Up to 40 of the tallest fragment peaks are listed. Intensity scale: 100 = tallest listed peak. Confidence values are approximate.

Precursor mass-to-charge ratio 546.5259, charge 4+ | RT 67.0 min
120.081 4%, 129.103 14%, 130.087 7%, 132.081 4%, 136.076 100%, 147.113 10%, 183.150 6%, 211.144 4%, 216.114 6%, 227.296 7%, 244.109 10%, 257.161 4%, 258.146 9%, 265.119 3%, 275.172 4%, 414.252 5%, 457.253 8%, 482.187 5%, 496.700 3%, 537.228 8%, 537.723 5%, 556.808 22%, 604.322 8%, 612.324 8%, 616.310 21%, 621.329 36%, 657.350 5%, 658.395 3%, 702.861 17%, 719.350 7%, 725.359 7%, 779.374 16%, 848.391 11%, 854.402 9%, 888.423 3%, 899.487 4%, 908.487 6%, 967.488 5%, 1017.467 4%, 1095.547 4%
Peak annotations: {"147.113": "y1 +K", "275.172": "y2 +Q", "899.487": "y8", "556.808": "y10 2+ +GR", "621.329": "y11 2+ +E", "702.861": "y12 2+ +Y", "414.252": "b3 +KWV", "616.310": "b5 +SD", "779.374": "b6 +Y", "129.103": "y1-H2O", "130.087": "y1-NH3", "257.161": "y2-H2O", "258.146": "y2-NH3", "612.324": "y11-H2O 2+", "136.076": "immonium Y"}
Candidate peptides: {"KWVSDYYEGRPGLDELQK": 0.90}
Modified residues: none
Molecular formula: C99H147N25O31
Calculated monoisotopic mass: 2182.0695 Da
Error: +2.3 ppm
Matched intensity: 65%
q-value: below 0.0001
Precursor neutral mass: 2182.074 Da
Order taken from the database: K1-V3, S4-D5, G9-R10, P11-L16

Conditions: Species sampled: Arabidopsis thaliana. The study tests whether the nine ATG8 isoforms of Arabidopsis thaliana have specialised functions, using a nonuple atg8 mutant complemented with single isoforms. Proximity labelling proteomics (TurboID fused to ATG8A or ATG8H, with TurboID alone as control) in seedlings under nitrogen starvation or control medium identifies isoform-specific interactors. Experimental condition: strain: Col-0; material: seedlings, 7-day-old; extract: streptavidin pull-down of biotinylated proteins, on-bead trypsin digest. Digestion of the proteins employed trypsin. Peptides were fragmented with HCD and the spectra were recorded on Orbitrap Exploris 480.